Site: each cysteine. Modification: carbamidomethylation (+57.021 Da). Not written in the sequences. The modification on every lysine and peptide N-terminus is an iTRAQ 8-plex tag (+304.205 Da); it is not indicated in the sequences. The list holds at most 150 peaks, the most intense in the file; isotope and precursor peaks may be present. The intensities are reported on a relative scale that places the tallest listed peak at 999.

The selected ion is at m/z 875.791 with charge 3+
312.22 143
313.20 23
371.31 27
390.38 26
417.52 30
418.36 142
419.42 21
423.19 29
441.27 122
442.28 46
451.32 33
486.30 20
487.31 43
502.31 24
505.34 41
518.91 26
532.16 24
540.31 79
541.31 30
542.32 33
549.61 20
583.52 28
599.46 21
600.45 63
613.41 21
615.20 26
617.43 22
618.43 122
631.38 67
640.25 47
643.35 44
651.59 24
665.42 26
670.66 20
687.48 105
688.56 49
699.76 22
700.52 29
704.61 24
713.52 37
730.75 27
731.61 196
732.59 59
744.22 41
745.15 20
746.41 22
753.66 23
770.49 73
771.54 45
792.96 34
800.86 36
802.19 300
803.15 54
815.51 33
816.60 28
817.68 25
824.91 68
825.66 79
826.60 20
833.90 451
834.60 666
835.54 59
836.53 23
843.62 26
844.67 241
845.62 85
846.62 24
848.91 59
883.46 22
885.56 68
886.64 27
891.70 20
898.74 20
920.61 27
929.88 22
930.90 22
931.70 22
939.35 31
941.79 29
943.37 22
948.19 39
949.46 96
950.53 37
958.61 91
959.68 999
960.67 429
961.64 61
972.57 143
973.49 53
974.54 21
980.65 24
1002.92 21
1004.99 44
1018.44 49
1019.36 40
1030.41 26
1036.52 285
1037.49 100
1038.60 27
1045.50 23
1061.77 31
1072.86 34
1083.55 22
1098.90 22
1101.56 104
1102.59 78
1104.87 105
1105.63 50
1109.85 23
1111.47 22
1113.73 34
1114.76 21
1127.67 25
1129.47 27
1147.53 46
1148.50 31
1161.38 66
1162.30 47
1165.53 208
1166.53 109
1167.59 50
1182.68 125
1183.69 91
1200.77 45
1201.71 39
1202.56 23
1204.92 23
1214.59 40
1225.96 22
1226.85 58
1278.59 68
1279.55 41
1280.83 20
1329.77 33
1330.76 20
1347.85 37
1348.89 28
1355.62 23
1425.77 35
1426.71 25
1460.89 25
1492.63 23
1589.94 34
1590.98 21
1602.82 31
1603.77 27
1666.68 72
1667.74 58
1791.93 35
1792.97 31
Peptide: ISLLLDPGSFLESDM(+15.99)FVEHR
Probability: 0.99
Modified residues: oxidation on M15; Formula: C111[13C]7H185N28[15N]O36S; Residues the ladder does not order: P7-G8, H19-R20
Fragment annotation: 312.22 y2; 390.38 a1; 418.36 b1; 419.42 b1 iso1; 441.27 y3; 442.28 y3 iso1; 505.34 b2; 540.31 y4; 541.31 y4 iso1; 600.45 b3-18; 618.43 b3; 687.48 y5; 688.56 y5 iso1; 731.61 b4; 732.59 b4 iso1; 833.90 y14^2; 844.67 b5; 845.62 b5 iso1; 949.46 y7; 950.53 y7 iso1; 959.68 b6; 960.67 b6 iso1; 1036.52 y8; 1037.49 y8 iso1; 1104.87 y19^2; 1113.73 b8; 1114.76 b8 iso1; 1147.53 y9-18; 1165.53 y9; 1166.53 y9 iso1; 1182.68 b9-18; 1183.69 b9-18 iso1; 1200.77 b9; 1201.71 b9 iso1; 1278.59 y10; 1279.55 y10 iso1; 1347.85 b10; 1348.89 b10 iso1; 1425.77 y11; 1426.71 y11 iso1; 1460.89 b11; 1589.94 b12; 1590.98 b12 iso1; 1791.93 b14; 1792.97 b14 iso1

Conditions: The material is from Rattus rattus. Rat INS-1E insulinoma cells were treated with palmitate or thapsigargin over a time course (0, 4, 16, 24 h) in biological duplicate, each set labelled with iTRAQ 8-plex. The study maps the beta-cell proteome response to lipotoxicity and ER stress. Recorded for this sample: material: INS-1E insulinoma cells; strain: INS-1E. Digestion of the proteins employed trypsin. The peptide ions were fragmented by CID; the mass spectrometer was LTQ Orbitrap Velos. Fragments were measured at unit resolution, so match them within 0.5 m/z.